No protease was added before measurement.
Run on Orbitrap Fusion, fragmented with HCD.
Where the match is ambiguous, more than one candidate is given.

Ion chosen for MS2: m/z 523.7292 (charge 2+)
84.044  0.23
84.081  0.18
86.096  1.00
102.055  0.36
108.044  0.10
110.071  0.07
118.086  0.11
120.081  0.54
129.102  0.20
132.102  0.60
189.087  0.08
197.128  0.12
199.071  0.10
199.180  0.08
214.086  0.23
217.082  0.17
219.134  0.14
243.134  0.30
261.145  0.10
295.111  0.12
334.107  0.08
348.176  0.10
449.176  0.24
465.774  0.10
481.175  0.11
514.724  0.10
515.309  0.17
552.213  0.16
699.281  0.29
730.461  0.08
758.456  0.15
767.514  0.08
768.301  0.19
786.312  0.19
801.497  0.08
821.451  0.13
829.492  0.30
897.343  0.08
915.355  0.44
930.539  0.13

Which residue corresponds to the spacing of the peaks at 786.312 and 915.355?
The spacing comes out at 129.043. That corresponds to glutamate (E), residue mass 129.043.

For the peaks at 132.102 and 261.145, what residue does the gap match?
Measured gap 129.043 versus residue mass 129.043: a match to glutamate (E).

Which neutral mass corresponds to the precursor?
M = (m/z − 1.00728) × 2 = 1045.444 Da.

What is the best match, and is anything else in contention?
FM[Oxidation]ADAFSEL - secure

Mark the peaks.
[(132.102, "y1"), (261.145, "y2"), (348.176, "y3"), (295.111, "b2"), (481.175, "b4"), (552.213, "b5"), (699.281, "b6"), (786.312, "b7"), (915.355, "b8"), (243.134, "y2-H2O"), (768.301, "b7-H2O"), (897.343, "b8-H2O"), (514.724, "prec-H2O^2+"), (189.087, "internal-SE-CO"), (199.071, "internal-SE-H2O"), (217.082, "internal-SE"), (334.107, "internal-M[Oxidation]AD"), (84.044, "immonium E-H2O"), (86.096, "immonium L/I"), (102.055, "immonium E"), (120.081, "immonium F")]

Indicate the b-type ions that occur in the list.
b2, b4, b5, b6, b7 and b8.

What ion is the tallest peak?
The peak at m/z 86.096 comes from immonium L/I, that is, the immonium ion of leucine or isoleucine.

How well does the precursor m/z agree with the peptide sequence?
The m/z should be 523.7286 in theory, so the error is +1.1 ppm.